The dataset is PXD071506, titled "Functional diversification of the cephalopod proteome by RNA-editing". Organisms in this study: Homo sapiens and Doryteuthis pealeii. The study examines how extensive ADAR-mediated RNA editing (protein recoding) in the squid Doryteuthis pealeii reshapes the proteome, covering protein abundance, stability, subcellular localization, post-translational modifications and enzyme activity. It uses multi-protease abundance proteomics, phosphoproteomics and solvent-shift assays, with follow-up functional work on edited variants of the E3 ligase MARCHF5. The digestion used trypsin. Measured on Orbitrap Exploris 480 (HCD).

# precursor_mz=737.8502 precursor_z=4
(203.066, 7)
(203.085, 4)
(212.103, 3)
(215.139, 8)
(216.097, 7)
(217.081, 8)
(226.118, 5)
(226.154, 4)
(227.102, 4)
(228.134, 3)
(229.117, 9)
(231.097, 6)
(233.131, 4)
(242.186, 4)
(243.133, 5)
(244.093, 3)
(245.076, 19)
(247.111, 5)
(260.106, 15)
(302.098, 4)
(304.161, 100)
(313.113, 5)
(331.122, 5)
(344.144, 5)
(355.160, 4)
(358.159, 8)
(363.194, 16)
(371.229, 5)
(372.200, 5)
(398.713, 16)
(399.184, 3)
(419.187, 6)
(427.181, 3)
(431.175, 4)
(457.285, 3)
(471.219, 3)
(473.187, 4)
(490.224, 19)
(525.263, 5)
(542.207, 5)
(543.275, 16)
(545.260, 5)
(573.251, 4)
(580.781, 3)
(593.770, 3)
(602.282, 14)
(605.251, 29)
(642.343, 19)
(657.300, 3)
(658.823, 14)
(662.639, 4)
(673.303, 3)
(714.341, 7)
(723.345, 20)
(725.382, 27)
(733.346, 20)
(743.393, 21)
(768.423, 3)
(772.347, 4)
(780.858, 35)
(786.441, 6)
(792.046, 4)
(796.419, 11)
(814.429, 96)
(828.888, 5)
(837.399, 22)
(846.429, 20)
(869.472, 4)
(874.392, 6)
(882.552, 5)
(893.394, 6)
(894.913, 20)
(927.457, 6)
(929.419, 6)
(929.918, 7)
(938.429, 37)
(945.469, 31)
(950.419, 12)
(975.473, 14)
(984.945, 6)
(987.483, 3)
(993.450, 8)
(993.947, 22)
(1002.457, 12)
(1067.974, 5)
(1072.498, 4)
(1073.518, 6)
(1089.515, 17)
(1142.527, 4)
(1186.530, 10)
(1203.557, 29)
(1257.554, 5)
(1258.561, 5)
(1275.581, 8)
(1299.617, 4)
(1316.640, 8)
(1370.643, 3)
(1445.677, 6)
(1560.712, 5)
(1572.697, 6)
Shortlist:
  KLEGDVTAMQSDLDELNNELKDADER | firm
PTMs: none
Formula: C120H198N34O50S
Precursor mass error: +0.0 ppm
Explained intensity: 87%
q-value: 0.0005
Interpreted peaks:
304.16  y2
419.19  y3
490.22  y4
605.25  y5
733.35  y6
846.43  y7
975.47  y8
1089.52  y9
545.26  y9(2+)
1203.56  y10
602.28  y10(2+)
1316.64  y11
658.82  y11(2+)
1445.68  y12
723.35  y12(2+)
1560.71  y13
780.86  y13(2+)
837.40  y14(2+)
894.91  y15(2+)
938.43  y16(2+)
1002.46  y17(2+)
1067.97  y18(2+)
242.19  b2
371.23  b3
543.28  b5
642.34  b6
743.39  b7
372.20  b7(2+)
814.43  b8
945.47  b9
1073.52  b10
580.78  b11(2+)
1275.58  b12
1186.53  y10-17
593.77  y10-17(2+)
1299.62  y11-17
714.34  y12-18(2+)
772.35  y13-17(2+)
828.89  y14-17(2+)
929.42  y16-18(2+)
929.92  y16-17(2+)
993.45  y17-18(2+)
993.95  y17-17(2+)
525.26  b5-18
725.38  b7-18
363.19  b7-18(2+)
796.42  b8-18
398.71  b8-18(2+)
927.46  b9-18
1258.56  b12-17
203.07  int(SD)
203.09  int(AM)
215.14  int(LE-28)
216.10  int(QS)
217.08  int(DE-28)
228.13  int(LN)
229.12  int(DL)
243.13  int(LE)
244.09  int(NE)
245.08  int(DE)
260.11  int(MQ)
302.10  int(EGD)
313.11  int(QSD-18)
331.12  int(QSD)
344.14  int(DLD)
358.16  int(LDE)
431.18  int(SDLD)
471.22  int(ELNN)
473.19  int(DLDE)